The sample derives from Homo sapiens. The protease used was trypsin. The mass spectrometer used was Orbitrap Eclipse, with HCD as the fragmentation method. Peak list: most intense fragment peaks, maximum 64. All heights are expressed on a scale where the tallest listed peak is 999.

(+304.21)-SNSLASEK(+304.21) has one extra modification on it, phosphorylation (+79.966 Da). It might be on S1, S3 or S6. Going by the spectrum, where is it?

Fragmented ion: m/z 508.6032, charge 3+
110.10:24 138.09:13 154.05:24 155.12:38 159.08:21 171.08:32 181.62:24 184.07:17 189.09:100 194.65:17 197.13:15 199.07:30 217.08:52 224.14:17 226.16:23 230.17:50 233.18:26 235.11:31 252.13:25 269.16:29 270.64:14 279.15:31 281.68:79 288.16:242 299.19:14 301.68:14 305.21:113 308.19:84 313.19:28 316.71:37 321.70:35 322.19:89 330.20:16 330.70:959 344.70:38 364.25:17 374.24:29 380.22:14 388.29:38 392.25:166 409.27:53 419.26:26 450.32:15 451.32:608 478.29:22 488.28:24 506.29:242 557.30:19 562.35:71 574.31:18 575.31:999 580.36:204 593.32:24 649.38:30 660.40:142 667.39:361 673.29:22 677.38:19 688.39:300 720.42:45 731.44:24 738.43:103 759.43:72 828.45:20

Ion evidence (b1 at 392.25 and b2 at 506.29) fits S3, not S1. Localization to S3 is in line with y3 at 667.39, b3 at 673.29 and y4 at 738.43; localization to S6 is not. Answer: S3 ((+304.21)-SNS(+79.97)LASEK(+304.21)).

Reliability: confident, 99%
Marked peaks: 575.31 = b3-H3PO4; 451.32 = y1; 667.39 = y3; 688.39 = b4-H3PO4; 506.29 = b2; 580.36 = y2; 392.25 = b1; 305.21 = whole tag; 738.43 = y4; 189.09 = internal SE-CO; 281.68 = y2-H2O++; 759.43 = b5-H3PO4; 562.35 = y2-H2O; 217.08 = internal SE; 720.42 = y4-H2O; 199.07 = internal SE-H2O; 649.38 = y3-H2O; 488.28 = b2-H2O; 226.16 = y1++; 478.29 = a2; 673.29 = b3; 159.08 = internal AS; 364.25 = a1